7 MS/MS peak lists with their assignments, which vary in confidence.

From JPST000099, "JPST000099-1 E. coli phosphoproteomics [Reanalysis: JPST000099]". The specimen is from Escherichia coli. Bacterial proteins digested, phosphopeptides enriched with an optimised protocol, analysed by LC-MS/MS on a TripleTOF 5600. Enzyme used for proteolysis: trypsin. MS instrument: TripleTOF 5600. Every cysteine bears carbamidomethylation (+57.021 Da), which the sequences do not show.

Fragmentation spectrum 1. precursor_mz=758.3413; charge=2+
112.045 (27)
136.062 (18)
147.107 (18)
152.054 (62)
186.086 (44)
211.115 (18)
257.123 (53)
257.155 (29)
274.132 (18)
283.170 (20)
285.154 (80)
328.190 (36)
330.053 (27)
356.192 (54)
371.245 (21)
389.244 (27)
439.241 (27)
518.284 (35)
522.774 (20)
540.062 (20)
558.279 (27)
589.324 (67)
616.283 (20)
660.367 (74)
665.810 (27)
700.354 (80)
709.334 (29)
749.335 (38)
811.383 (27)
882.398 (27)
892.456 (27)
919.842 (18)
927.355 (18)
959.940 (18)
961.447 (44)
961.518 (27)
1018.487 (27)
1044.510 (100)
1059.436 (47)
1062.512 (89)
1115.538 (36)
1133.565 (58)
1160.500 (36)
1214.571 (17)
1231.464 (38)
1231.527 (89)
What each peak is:
b3	186.09
b4	285.15
b5	356.19
y3	389.24
y4	518.28
y5	589.32
y6	660.37
y12 2+	665.81
prec-H2O 2+	749.34
y8	892.46
b10	927.36
y9-H3PO4	961.45
y9	1059.44
y10-H3PO4	1062.51
y11-H3PO4	1133.57
y10	1160.50
y11	1231.53
Proposed peptides:
#1 GGAVATS(ph)TMAAEEIK - high

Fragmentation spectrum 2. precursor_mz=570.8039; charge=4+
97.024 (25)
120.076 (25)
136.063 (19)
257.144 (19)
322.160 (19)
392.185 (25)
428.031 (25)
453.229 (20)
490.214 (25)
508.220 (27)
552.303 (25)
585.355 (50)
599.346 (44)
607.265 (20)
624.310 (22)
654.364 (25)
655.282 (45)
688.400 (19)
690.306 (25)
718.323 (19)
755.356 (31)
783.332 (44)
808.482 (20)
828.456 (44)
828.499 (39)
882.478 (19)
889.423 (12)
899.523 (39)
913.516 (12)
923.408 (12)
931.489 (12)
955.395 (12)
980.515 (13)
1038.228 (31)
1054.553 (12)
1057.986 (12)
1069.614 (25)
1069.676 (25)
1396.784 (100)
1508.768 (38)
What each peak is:
PSHAD internal	508.22
y5	585.36
y11 2+	599.35
y12-H2O 2+	654.36
PSHADF internal	655.28
y7	828.50
y8-NH3	882.48
y8	899.52
y10	1069.61
y13	1396.78
Proposed peptides:
#1 VPSHADFQAQQGLADKPLIDK at M+2 - low
#2 VPSHADFQ(deam)AQQGLADKPLIDK at M+1 - very low
#3 VPSHADFQAQ(deam)QGLADKPLIDK at M+1 - very low
Either deamidation, or the instrument picked a heavier isotope.

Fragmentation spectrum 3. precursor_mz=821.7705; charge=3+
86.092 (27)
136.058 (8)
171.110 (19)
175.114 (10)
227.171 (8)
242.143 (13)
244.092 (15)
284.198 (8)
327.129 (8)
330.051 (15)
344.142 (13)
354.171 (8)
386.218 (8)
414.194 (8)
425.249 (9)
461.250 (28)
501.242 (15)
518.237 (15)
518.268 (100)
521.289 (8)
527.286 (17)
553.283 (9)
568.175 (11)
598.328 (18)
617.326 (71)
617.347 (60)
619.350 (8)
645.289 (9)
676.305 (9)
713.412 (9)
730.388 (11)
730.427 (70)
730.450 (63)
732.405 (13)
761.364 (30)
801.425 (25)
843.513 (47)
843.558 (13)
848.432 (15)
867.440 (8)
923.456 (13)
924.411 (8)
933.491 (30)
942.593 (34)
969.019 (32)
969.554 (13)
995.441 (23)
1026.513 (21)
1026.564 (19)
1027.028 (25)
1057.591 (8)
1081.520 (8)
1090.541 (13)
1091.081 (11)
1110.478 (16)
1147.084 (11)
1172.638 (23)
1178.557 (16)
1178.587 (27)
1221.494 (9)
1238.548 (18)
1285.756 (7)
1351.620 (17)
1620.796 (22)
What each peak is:
b2	171.11
b3	284.20
y3-H2O	386.22
y4	461.25
y5-NH3	501.24
y5	518.27
b5	527.29
b6	598.33
y6	617.35
y7-NH3	713.41
y7	730.43
y8	843.51
y16 2+	848.43
y18 2+	933.49
y9	942.59
y19 2+	969.02
y20 2+	1026.51
y10	1057.59
y21-H2O 2+	1081.52
y21 2+	1090.54
y22 2+	1147.08
y11	1172.64
b12	1178.56
b16	1620.80
Proposed peptides:
#1 VALQDAGLSVSDIDDVILVGGQTR, carrying a sodium ion in place of a proton (+21.982 Da) at an undetermined site - high

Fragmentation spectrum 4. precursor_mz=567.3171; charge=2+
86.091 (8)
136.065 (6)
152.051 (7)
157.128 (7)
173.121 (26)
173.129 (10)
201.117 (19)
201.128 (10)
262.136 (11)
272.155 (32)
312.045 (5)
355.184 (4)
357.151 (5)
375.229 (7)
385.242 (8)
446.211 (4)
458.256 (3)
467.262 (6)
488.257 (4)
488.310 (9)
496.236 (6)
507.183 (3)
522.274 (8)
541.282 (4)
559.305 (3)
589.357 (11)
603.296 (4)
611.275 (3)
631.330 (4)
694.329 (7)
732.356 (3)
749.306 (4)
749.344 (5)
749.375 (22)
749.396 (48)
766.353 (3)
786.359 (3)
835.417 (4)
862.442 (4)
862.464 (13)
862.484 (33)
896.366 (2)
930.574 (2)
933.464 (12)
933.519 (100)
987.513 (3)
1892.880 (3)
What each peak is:
a2	173.13
y2	262.14
b3	272.16
y3	375.23
b4	385.24
y8-H2O 2+	458.26
y8 2+	467.26
ICTL internal	488.26
y4	488.31
y5	589.36
y6-NH3	732.36
y6	749.40
y7	862.46
y8	933.52
b9	987.51
Proposed peptides:
#1 SLAICTLLDK - very high

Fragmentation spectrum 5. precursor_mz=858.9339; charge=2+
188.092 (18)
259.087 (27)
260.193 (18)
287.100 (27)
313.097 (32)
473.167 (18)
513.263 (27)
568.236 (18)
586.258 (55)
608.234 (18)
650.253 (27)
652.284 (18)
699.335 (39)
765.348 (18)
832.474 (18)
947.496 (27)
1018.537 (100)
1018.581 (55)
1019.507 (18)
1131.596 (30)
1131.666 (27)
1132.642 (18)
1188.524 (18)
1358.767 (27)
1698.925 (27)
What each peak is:
y2	260.19
N(deam)GN internal	287.10
b5	473.17
b6-H2O	568.24
b6	586.26
b7	699.34
y8	832.47
y9	947.50
y10	1018.54
y13	1358.77
Proposed peptides:
#1 DAN(deam)GNLLADGDSVTIIK - moderate
#2 DANGN(deam)LLADGDSVTIIK - very low
Too few site-determining ions to place the modification firmly.

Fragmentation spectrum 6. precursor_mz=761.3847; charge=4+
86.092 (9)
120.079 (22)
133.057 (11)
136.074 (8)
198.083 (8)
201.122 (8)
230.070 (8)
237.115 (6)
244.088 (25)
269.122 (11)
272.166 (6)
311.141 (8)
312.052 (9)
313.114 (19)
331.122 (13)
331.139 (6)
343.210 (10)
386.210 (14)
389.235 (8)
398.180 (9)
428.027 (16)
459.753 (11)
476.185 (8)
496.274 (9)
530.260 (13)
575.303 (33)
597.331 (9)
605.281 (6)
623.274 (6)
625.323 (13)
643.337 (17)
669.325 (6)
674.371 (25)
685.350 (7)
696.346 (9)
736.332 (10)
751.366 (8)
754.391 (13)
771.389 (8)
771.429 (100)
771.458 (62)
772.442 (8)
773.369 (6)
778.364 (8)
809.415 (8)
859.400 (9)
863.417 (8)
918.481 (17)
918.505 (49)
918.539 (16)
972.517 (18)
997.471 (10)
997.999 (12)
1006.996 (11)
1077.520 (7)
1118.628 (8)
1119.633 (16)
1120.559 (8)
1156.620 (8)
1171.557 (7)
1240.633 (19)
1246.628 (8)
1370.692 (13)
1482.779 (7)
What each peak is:
F immonium	120.08
Y immonium	136.07
b3-H2O	313.11
b3	331.12
y7 2+	386.21
y3	389.24
y8 2+	459.75
b4-H2O	476.19
PVGEL internal	496.27
y5	575.30
b11-H2O 2+	669.33
y6	674.37
b6-H2O	736.33
y7-NH3	754.39
y7	771.43
b14 2+	863.42
y8	918.48
b17-H2O 2+	997.47
y10	1118.63
Proposed peptides:
#1 DQSYFLYTLSHEQIAQSLFPVGELEK - high

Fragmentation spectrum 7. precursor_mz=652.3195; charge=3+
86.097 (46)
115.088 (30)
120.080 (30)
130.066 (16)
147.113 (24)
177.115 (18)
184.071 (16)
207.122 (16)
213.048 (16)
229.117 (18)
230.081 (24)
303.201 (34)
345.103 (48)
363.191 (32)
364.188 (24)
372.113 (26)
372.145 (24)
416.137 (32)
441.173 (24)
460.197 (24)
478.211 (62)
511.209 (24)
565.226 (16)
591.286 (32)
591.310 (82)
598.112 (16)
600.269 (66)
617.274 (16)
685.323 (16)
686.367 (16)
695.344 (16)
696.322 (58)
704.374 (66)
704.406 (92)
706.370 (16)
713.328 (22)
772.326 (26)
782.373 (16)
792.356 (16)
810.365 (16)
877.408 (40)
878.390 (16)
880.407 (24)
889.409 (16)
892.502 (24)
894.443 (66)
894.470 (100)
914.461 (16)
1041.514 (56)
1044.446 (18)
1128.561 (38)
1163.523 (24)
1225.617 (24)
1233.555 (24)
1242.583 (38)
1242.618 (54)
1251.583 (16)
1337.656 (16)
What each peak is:
L/I immonium	86.10
a2	115.09
F immonium	120.08
y2-NH3 2+	130.07
y1	147.11
DL internal	229.12
NDD internal	345.10
y3	363.19
b4	372.15
y4-H2O	460.20
y4	478.21
b6	600.27
y6-H2O	686.37
b7-H2O	695.34
b7-NH3	696.32
y6	704.37
b8-NH3	810.37
y7	894.47
y8	1041.51
b10-NH3	1044.45
y9	1128.56
b11-H2O	1233.56
y10	1242.58
b11	1251.58
y11-H2O	1337.66
Proposed peptides:
#1 AANDDLLNSFW(kyn)LLDSEK - high